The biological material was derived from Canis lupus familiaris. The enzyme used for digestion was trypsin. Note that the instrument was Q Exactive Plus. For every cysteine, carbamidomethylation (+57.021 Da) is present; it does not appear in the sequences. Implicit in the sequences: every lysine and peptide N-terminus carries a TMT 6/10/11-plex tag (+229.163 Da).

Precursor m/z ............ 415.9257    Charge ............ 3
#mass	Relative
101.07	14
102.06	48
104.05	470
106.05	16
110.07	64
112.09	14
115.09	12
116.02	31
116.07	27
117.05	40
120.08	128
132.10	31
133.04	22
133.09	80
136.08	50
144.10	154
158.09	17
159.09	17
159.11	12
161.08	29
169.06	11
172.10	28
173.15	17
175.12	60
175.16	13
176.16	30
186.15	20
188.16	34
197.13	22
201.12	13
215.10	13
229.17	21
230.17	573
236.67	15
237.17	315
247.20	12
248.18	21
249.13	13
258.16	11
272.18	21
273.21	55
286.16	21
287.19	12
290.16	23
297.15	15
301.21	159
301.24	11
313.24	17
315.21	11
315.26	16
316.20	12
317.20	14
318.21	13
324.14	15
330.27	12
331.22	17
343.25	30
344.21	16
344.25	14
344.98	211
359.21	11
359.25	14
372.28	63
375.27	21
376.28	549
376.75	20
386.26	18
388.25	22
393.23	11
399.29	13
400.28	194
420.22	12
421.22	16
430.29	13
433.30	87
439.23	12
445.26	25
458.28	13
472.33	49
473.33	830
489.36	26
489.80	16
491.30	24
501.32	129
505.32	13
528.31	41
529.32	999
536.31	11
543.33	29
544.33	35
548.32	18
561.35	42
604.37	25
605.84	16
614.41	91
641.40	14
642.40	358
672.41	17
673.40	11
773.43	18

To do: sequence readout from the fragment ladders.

Neutral precursor mass: 1244.755 Da, from m/z 415.9257 at charge 3+.

Reading from the C-terminal end, the y series starts at water plus a proton (19.018):
y1 376.28: +357.26 = K(+229.16)
y2 473.33: +97.05 = P
y3 604.37: +131.04 = M
What remains between the final y ion and the whole peptide (MH+)? 641.39 = a gap, not read here

b ladder, read from the N-terminal end, beginning with a proton (1.007):
b1 301.21: +300.20 = A with the terminal +229.16
b2 400.28: +99.07 = V
b3 529.32: +129.04 = E
b4 642.40: +113.08 = L/I
b5 773.43: +131.03 = M
(MH+ - H2O) less the final b ion: 454.32 = perhaps K(+229.16) + P (order unknown)

The peptide that matches is AVEIMPK, with a calculated mass of 1244.757 Da. Caveat: nothing in these steps tells L from I.

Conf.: 0.95
Annotated peaks:
102.06 → Imm-E
104.05 → Imm-M
230.17 → whole tag
237.17 → y2++
273.21 → a1
301.21 → b1
359.25 → y1-NH3
372.28 → a2
376.28 → y1
400.28 → b2
473.33 → y2
501.32 → a3
529.32 → b3
604.37 → y3
614.41 → a4
642.40 → b4
773.43 → b5